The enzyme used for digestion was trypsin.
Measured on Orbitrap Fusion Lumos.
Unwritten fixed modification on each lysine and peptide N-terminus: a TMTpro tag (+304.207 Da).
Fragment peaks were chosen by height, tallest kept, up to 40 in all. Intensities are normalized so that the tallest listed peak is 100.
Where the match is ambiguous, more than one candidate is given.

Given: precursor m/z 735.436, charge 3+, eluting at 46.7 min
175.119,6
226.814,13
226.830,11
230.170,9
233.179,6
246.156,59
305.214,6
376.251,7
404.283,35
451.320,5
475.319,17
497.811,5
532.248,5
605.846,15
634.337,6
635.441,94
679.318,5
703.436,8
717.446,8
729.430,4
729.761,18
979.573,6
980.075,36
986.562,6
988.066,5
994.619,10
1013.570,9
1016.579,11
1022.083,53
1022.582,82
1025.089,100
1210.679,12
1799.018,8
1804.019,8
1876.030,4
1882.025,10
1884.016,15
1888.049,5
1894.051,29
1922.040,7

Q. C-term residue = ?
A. It is arginine (R).

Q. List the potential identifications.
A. AAKDVKFGNDAR
Posterior probability: 0.99

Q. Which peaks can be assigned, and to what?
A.
- 175.119: y1
- 246.156: y2
- 305.214: whole tag
- 376.251: b1
- 497.811: b4++
- 532.248: y5
- 605.846: y8++
- 679.318: y6
- 729.430: precursor-H2O+++
- 729.761: precursor-NH3+++
- 980.075: b10++
- 994.619: b4
- 1210.679: y8